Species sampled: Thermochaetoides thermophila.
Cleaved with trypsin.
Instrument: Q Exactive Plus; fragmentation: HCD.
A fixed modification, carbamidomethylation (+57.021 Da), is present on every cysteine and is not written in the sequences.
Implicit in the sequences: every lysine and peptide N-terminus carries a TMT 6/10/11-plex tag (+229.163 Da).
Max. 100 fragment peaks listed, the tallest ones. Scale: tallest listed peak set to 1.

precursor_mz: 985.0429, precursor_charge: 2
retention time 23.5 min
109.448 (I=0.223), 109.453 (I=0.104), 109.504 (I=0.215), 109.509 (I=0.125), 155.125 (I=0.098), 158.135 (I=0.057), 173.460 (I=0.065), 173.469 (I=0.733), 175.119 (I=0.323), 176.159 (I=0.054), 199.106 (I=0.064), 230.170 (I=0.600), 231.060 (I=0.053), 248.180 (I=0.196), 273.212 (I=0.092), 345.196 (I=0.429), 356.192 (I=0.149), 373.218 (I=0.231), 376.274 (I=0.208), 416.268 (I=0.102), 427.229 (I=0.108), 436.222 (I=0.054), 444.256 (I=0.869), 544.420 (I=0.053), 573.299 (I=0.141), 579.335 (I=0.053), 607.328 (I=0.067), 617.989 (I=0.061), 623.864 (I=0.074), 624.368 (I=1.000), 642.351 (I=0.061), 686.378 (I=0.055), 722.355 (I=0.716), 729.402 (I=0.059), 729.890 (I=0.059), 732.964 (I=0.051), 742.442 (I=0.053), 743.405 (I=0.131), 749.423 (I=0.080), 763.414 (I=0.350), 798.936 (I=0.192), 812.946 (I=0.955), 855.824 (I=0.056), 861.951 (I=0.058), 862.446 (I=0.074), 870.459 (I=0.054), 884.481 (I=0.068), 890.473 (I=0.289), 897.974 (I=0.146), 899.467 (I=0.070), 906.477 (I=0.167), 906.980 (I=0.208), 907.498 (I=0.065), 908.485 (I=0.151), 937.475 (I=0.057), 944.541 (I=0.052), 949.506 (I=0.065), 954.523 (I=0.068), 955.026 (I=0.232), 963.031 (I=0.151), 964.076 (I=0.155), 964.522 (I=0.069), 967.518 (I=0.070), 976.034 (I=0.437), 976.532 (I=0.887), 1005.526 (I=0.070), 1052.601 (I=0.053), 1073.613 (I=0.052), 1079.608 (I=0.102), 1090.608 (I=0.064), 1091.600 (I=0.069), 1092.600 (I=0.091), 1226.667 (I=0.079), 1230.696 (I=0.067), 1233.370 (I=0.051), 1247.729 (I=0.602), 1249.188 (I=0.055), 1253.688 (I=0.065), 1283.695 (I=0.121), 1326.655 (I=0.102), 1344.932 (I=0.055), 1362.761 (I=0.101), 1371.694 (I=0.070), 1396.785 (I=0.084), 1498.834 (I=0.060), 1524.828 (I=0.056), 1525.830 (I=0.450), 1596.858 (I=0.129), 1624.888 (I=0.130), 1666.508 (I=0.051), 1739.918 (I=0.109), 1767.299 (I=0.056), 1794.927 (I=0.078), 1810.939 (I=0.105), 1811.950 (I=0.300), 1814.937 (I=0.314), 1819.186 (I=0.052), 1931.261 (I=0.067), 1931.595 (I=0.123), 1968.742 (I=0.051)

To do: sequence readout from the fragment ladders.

Precursor (2+) at m/z 985.0429: neutral mass 1968.071 Da.

y series, reading in from the C-terminus, initial value water plus a proton (19.018):
y1 175.119: +156.101 = R
y3 373.218: +198.099 = a gap that could be P + T
y4 444.256: +71.038 = A
y5 573.299: +129.043 = E
y6 686.378: +113.079 = L/I
y7 743.405: +57.027 = G
y8 890.473: +147.068 = F
y9 1247.729: +357.256 = K(+229.16)
y10 1362.761: +115.032 = D
y12 1624.888: +262.127 = a gap that could be V + Y
From: last y ion; to: whole peptide (MH+); difference: 344.19 = D with the terminal +229.16

Start at 1.007 (a proton) and follow the b series from the N-terminus:
b1 345.196: +344.189 = D with the terminal +229.16
b3 607.328: +262.132 = a gap that could be V + Y
b4 722.355: +115.027 = D
b5 1079.608: +357.253 = K(+229.16)
b6 1226.667: +147.059 = F
b7 1283.695: +57.028 = G
b8 1396.785: +113.090 = L/I
b9 1525.830: +129.045 = E
b10 1596.858: +71.028 = A
(MH+ - H2O) less the final b ion: 354.21 = residues not identified by this step

From these steps alone: D{262.132}DKFGLEA{198.099}R. L stands for leucine or isoleucine, which have the same mass.

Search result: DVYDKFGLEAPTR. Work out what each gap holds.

262.132: VY, 262.132 by calculation
198.099: PT, 198.100 by calculation
The whole peptide comes to 1968.072 Da, against 1968.071 measured.

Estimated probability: 99%
Assigned peaks:
mz,ion
175.119,y1
199.106,PT internal
230.170,intact tag
345.196,b1
356.192,y3-NH3
373.218,y3
416.268,a2
427.229,y4-NH3
444.256,y4
573.299,y5
579.335,a3
607.328,b3
624.368,y9++
642.351,b7++
686.378,y6
722.355,b4
743.405,y7
763.414,b9++
798.936,b10++
812.946,y12++
890.473,y8
976.034,precursor-H2O++
976.532,precursor-NH3++
1079.608,b5
1226.667,b6
1230.696,y9-NH3
1247.729,y9
1283.695,b7
1362.761,y10
1396.785,b8
1525.830,b9
1596.858,b10
1624.888,y12